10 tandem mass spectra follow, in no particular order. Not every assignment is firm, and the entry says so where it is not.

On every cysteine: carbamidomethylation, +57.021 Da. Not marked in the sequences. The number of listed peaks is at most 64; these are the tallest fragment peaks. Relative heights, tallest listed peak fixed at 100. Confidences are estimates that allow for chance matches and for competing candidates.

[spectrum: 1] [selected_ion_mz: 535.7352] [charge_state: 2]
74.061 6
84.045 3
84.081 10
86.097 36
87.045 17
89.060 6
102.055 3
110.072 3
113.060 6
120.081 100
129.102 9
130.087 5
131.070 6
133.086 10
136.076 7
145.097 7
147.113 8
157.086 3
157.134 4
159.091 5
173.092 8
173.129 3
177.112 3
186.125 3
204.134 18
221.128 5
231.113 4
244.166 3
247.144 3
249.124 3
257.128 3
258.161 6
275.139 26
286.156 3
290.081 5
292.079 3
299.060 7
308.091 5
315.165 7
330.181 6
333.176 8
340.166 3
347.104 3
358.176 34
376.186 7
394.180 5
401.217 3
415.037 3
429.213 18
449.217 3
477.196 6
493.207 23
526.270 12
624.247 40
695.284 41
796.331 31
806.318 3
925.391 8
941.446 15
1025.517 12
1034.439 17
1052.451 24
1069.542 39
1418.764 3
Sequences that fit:
1. (fo)-VFTAMCEGK, very likely
Mods: formylation on the N-terminus; Formula: C45H71N11O15S2; Mass error: -1.3 ppm; Matched intensity: 61%
Fragment assignments:
  74.06 immonium T
  84.05 immonium E-18
  84.08 immonium K-17
  102.06 immonium E
  120.08 immonium F
  129.10 y1-18
  130.09 y1-17
  145.10 internal-TA-28
  147.11 y1
  173.09 internal-TA
  186.13 y2-18
  204.13 y2
  221.13 internal-FT-28
  231.11 internal-FT-18
  247.14 a2
  249.12 internal-FT
  257.13 b2-18
  275.14 b2
  290.08 internal-CE
  292.08 internal-MC
  315.17 y3-18
  333.18 y3
  347.10 internal-CEG
  358.18 b3-18
  376.19 b3
  429.21 b4-18
  493.21 y4
  624.25 y5
  695.28 y6
  796.33 y7
  925.39 y8-18

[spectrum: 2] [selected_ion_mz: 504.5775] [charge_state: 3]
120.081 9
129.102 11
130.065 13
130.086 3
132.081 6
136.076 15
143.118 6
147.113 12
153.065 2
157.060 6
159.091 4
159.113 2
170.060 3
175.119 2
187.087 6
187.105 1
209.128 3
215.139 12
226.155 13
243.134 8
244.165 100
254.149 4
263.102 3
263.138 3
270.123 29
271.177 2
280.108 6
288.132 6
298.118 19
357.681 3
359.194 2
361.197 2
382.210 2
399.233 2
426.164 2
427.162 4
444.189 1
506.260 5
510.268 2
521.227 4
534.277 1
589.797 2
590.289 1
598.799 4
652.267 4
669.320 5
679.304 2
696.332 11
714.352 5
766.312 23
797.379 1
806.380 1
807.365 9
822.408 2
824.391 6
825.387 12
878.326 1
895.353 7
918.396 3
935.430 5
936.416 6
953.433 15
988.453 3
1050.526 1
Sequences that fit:
1. EWEQK(me)QYFDPK, very likely
Mods: methylation on K5; Formula: C71H98N16O21; Mass error: +0.9 ppm; Matched intensity: 52%
Fragment assignments:
  120.08 immonium F
  129.10 y1-18
  130.09 y1-17
  136.08 immonium Y
  147.11 y1
  159.09 immonium W
  226.16 y2-18
  244.17 y2
  263.10 internal-FD
  271.18 internal-QK(me)
  288.13 a2
  298.12 b2-18
  359.19 y3
  399.23 internal-QK(me)Q
  426.16 internal-YFD
  427.16 b3-18
  444.19 internal-WEQ
  506.26 y4
  534.28 y8(2+)
  589.80 y9-18(2+)
  590.29 y9-17(2+)
  598.80 y9(2+)
  669.32 y5
  797.38 y6
  825.39 b6-18
  988.45 b7-18
  1050.53 y8-17

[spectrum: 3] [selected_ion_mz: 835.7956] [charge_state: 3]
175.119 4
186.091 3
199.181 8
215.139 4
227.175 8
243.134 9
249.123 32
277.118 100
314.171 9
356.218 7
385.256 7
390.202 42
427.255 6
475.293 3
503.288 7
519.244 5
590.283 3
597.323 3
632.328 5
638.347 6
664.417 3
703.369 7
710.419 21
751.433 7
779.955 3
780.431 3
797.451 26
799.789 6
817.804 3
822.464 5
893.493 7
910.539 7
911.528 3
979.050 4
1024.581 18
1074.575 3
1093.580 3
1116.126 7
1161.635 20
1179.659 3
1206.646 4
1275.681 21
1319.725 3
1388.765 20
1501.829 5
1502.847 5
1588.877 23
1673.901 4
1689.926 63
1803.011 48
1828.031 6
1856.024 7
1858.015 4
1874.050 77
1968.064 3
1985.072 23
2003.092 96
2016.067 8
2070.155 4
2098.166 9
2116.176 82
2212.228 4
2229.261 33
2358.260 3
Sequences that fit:
1. FEILEAITSLLNHNISPS(fo)LPLR, likely
Fragment assignments:
  175.12 y1
  199.18 internal-IL-28
  215.14 internal-IT
  227.18 internal-IL
  243.13 internal-EI
  249.12 a2
  277.12 b2
  314.17 internal-LEA
  356.22 internal-EIL
  385.26 y3
  390.20 b3
  427.26 internal-ILEA
  475.29 a4
  503.29 b4
  632.33 b5
  638.35 y11(2+)
  703.37 b6
  710.42 y6
  751.43 y13(2+)
  780.43 y7-17
  797.45 y7
  910.54 y8
  1024.58 y9
  1161.64 y10
  1179.66 y21(2+)
  1275.68 y11
  1388.77 y12
  1588.88 y14
  1689.93 y15
  1803.01 y16
  1856.02 y17-18
  1874.05 y17
  1985.07 y18-18
  2003.09 y18
  2098.17 y19-18
  2116.18 y19
  2212.23 y20-17
  2229.26 y20

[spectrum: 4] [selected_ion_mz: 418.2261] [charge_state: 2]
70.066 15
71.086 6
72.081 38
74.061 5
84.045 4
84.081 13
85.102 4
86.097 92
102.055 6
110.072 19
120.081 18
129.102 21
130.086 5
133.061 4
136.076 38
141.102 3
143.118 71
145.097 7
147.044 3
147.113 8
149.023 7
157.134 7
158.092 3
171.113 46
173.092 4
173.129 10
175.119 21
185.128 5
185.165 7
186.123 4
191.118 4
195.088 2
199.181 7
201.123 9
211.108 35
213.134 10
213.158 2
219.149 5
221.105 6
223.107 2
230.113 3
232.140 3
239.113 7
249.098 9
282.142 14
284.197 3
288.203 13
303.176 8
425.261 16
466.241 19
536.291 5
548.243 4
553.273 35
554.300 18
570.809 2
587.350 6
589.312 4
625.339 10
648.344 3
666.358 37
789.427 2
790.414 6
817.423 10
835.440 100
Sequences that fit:
1. IN(-nh3)AEHIR, likely
Fragment assignments:
  84.05 immonium E-18
  86.10 immonium L/I
  102.06 immonium E
  110.07 immonium H
  158.09 y1-17
  175.12 y1
  211.11 b2
  282.14 b3
  288.20 y2
  425.26 y3
  536.29 y4-18
  548.24 b5
  554.30 y4
  625.34 y5
  835.44 precursor

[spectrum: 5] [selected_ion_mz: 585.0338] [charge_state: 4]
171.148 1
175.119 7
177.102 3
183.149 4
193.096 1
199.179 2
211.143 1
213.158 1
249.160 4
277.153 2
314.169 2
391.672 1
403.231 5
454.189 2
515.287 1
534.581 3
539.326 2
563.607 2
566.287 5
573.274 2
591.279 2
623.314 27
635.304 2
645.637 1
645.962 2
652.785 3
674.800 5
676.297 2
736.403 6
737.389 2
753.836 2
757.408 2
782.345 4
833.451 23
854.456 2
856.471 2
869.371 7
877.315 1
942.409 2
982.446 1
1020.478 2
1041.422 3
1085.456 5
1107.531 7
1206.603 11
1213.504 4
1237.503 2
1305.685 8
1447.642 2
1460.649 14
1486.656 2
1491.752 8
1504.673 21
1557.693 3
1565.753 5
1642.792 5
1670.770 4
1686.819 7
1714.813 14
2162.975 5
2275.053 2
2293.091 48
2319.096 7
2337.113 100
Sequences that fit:
1. GPLHETPISDQYKPLGYLDR with a calcium ion in place of two protons (+37.947 Da); the site is not settled, toss-up
Fragment assignments:
  175.12 y1
  403.23 y3
  534.58 b14(3+)
  566.29 y4
  591.28 b16(3+)
  623.31 y5
  645.64 b17(3+)
  736.40 y6
  833.45 y7
  1085.46 b10
  1213.50 b11
  1486.66 b13-18
  1504.67 b13
  1686.82 a15
  1714.81 b15
  2337.11 precursor

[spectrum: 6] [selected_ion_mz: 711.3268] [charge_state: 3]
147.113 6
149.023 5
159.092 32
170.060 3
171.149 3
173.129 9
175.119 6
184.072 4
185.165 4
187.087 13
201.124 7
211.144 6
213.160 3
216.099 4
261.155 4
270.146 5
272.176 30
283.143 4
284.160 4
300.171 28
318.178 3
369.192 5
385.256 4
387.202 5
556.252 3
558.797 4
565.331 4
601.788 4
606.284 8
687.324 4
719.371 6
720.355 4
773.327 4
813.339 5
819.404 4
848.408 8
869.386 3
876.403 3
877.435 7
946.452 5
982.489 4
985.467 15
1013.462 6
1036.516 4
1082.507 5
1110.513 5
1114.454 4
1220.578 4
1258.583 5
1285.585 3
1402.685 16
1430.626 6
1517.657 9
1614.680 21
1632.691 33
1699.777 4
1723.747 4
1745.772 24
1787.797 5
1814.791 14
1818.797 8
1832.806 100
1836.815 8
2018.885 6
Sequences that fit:
1. LWSLS(fo)SGDCIHELSNSGNK, toss-up
2. LWSLSS(fo)GDCIHELSNSGNK, toss-up
Fragment assignments for the leading candidate:
  147.11 y1
  159.09 immonium W
  173.13 internal-SL-28
  201.12 internal-SL
  261.16 y2
  272.18 a2
  300.17 b2
  318.18 y3
  369.19 b3-18
  387.20 b3
  606.28 y6
  719.37 y7
  848.41 y8
  985.47 y9
  1258.58 y11
  1430.63 y13
  1517.66 y14
  1614.68 y15-18
  1632.69 y15
  1745.77 y16
  1814.79 b16
  1832.81 y17
  2018.89 y18

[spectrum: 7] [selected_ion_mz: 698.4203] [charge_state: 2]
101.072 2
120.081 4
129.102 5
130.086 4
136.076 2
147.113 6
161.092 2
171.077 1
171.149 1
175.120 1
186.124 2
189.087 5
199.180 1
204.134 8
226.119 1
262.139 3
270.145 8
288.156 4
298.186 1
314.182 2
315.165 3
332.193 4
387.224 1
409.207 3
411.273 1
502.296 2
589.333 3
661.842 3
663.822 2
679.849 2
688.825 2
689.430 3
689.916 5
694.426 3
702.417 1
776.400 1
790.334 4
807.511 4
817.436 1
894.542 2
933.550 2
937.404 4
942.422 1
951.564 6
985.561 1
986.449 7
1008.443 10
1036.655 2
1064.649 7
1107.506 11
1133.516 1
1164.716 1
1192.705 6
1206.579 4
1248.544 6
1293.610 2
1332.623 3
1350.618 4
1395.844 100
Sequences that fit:
1. (fo)-LRLPSVLSGLQGK, likely
Fragment assignments:
  101.07 immonium Q
  129.10 y1-18
  130.09 y1-17
  147.11 y1
  186.12 y2-18
  204.13 y2
  298.19 b2
  314.18 y3-18
  315.17 y3-17
  332.19 y3
  387.22 internal-SVLS
  411.27 b3
  502.30 y5
  589.33 y6
  689.92 precursor-17(2+)
  694.43 b6
  702.42 y7
  807.51 b7
  894.54 b8
  933.55 b9-18
  951.56 b9
  985.56 y10
  1036.66 a10
  1064.65 b10
  1164.72 a11
  1192.71 b11

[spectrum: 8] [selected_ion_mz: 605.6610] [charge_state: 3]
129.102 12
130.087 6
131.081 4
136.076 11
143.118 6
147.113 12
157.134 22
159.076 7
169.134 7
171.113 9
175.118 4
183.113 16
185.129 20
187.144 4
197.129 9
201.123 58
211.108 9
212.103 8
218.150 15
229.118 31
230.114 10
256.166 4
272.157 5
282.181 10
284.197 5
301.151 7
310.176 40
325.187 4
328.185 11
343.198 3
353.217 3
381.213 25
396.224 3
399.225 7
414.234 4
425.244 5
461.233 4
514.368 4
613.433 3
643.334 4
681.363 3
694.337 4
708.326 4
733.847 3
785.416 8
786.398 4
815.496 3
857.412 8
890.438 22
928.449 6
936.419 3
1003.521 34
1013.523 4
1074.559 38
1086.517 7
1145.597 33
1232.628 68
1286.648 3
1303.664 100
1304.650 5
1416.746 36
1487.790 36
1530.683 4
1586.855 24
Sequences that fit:
1. EVVAIASAALD(-h2o)GFKNEAK, very likely
Mods: dehydration on D11; Formula: C81H131N21O26; Mass error: +2.1 ppm; Matched intensity: 83%
Fragment assignments:
  129.10 y1-18
  130.09 y1-17
  131.08 internal-AS-28
  143.12 internal-VA-28
  147.11 y1
  157.13 internal-AI-28
  159.08 internal-AS
  171.11 internal-VA
  185.13 internal-AI
  201.12 a2
  211.11 b2-18
  212.10 internal-ASA-18
  218.15 y2
  229.12 b2
  230.11 internal-ASA
  256.17 internal-AIA
  284.20 internal-VAI
  301.15 internal-ASAA
  310.18 b3-18
  328.19 b3
  343.20 internal-AIAS
  381.21 b4-18
  399.23 b4
  461.23 y4
  643.33 y13-18(2+)
  785.42 y16-17(2+)
  890.44 y8
  1003.52 y9
  1074.56 y10
  1145.60 y11
  1232.63 y12
  1286.65 y13-17
  1303.66 y13
  1416.75 y14
  1487.79 y15
  1586.86 y16

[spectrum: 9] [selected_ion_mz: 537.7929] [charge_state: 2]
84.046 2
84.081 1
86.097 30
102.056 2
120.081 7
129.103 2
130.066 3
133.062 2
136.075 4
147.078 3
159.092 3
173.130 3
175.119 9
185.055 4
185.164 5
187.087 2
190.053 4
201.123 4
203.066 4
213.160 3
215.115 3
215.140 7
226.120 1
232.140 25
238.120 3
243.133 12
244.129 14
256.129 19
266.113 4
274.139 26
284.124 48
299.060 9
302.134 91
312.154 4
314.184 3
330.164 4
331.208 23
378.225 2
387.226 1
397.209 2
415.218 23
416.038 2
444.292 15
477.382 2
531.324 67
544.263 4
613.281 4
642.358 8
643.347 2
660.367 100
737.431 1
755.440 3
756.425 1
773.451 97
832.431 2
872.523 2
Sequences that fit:
1. (fo)-SSVLESIVGR, likely
2. SS(fo)VLESIVGR, long shot
3. S(fo)SVLESIVGR, long shot
Fragment assignments for the leading candidate:
  84.05 immonium E-18
  86.10 immonium L/I
  102.06 immonium E
  173.13 internal-SI-28
  175.12 y1
  185.06 b2-18
  185.16 internal-VL-28
  201.12 internal-SI
  203.07 b2
  213.16 internal-VL
  215.12 y2-17
  215.14 internal-LE-28
  232.14 y2
  243.13 internal-LE
  274.14 a3
  284.12 b3-18
  302.13 b3
  312.15 internal-LES-18
  314.18 y3-17
  330.16 internal-LES
  331.21 y3
  378.23 y7-18(2+)
  387.23 y7(2+)
  397.21 b4-18
  415.22 b4
  444.29 y4
  531.32 y5
  544.26 b5
  613.28 b6-18
  642.36 y6-18
  643.35 y6-17
  660.37 y6
  755.44 y7-18
  756.43 y7-17
  773.45 y7
  872.52 y8

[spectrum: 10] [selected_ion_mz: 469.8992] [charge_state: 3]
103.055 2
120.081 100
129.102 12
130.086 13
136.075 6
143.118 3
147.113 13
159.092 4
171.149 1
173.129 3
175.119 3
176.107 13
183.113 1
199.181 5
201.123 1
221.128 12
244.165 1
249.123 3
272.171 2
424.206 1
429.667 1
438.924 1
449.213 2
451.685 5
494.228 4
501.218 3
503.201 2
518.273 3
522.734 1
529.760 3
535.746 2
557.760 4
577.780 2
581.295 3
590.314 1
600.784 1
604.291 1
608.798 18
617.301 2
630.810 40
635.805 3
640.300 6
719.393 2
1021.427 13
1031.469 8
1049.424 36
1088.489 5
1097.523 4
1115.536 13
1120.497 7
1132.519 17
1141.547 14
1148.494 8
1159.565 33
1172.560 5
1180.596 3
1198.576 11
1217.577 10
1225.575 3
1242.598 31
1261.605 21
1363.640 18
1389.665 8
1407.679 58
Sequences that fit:
1. FTTVQFTGEVLK plus a calcium ion in place of two protons (+37.947 Da), site not determined, very likely
Fragment assignments:
  120.08 immonium F
  129.10 y1-18
  130.09 y1-17
  147.11 y1
  173.13 internal-TV-28
  183.11 internal-TV-18
  201.12 internal-TV
  221.13 a2
  249.12 b2
  529.76 y9(2+)
  630.81 y11(2+)
  1021.43 a9
  1049.42 b9
  1120.50 a10
  1141.55 y10-18
  1148.49 b10
  1159.57 y10
  1242.60 y11-18
  1407.68 precursor

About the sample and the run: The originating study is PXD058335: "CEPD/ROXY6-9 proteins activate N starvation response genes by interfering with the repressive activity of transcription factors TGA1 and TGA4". Organism(s): Arabidopsis thaliana. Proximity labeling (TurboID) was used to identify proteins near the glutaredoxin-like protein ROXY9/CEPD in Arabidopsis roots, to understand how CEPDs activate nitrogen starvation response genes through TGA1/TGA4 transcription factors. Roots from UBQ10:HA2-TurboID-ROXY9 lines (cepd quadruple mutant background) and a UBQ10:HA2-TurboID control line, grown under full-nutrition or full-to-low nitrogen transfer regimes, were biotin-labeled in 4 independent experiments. The digest was prepared with trypsin. Instrument of acquisition: Q Exactive HF. Fragment peaks have been charge-reduced to 1+ wherever their charge could be determined.